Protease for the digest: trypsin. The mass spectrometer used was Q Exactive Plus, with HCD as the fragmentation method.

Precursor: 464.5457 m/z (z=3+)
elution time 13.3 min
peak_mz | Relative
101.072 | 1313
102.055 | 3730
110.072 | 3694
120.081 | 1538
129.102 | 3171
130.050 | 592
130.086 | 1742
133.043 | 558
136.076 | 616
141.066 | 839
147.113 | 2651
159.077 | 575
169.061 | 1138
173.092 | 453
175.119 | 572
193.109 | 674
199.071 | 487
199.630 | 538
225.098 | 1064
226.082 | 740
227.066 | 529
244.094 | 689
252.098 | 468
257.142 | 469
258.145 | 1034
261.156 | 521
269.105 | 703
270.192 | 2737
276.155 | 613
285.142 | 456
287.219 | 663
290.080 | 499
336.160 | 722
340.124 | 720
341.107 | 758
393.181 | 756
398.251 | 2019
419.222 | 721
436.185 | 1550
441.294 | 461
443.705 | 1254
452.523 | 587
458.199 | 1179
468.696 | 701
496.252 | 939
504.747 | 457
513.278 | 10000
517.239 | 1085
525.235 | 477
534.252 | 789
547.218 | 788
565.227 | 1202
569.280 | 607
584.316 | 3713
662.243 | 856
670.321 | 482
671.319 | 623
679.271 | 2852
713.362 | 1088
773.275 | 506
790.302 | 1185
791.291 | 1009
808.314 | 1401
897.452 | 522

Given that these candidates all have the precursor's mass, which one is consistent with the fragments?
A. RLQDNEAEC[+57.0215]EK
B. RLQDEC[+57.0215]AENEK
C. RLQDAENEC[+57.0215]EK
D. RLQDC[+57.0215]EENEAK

Answer: C (RLQDAENEC[+57.0215]EK). b and y ions matched in the spectrum: 9 for A, 7 for B, 13 for C and 6 for D.

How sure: 0.99
Assignments: 101.07 immonium Q, 102.06 immonium E, 129.10 y1-H2O, 130.09 y1-NH3, 133.04 immonium C(cam), 147.11 y1, 199.63 b3++, 244.09 internal-QD, 257.14 b4++, 258.15 y2-H2O, 270.19 b2, 276.16 y2, 290.08 internal-EC[+57.0215], 398.25 b3, 436.19 y3, 496.25 b4-NH3, 513.28 b4, 547.22 y4-H2O, 565.23 y4, 584.32 b5, 662.24 y5-NH3, 679.27 y5, 713.36 b6, 790.30 y6-H2O, 791.29 y6-NH3, 808.31 y6